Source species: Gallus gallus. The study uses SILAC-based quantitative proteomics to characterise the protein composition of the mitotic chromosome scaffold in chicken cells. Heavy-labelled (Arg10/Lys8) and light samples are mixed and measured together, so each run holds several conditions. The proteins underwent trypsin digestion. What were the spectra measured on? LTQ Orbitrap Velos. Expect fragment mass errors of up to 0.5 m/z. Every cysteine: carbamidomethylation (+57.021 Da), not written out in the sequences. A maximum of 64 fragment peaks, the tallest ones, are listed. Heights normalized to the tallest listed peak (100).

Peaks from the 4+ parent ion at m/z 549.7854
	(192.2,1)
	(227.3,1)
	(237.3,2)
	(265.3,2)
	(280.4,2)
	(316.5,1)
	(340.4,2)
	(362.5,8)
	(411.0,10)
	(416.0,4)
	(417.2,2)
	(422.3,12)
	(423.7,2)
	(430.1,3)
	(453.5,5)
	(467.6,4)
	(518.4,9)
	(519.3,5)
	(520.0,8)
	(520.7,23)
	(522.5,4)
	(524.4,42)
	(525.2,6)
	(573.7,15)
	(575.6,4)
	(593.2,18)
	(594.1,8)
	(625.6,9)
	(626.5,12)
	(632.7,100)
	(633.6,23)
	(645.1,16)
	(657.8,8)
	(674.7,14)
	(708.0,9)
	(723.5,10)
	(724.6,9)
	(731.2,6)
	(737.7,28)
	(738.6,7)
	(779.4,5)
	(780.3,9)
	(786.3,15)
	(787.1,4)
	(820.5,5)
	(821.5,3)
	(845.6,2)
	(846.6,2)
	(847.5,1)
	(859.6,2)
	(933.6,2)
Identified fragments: b6^2 or b3-H2O = 362.5 | b7^2 = 411.0 | y10^3 = 422.3 | y4 = 518.4 | y13^3 = 524.4 | y14^3 = 573.7 | b5 = 626.5 | y10^2 = 632.7 | b6 = 723.5 | y12^2 = 737.7 | y13^2 = 786.3 | b7 = 820.5 | b7 isotope = 821.5 | y14^2 = 859.6
ID: YTDVFPPIPM(ox)KPIYSFHK, 0.85 / other, 0.15
PTMs: oxidation on M10 | Molecular formula: C107H154N22O26S | Calculated monoisotopic mass: 2195.1125 Da | Error: -0.0 ppm | Cleavages seen: 6 of 17 | Species: Gallus gallus | Order not fixed by the main ion series: Y1-V4, P9-Y14, S15-K18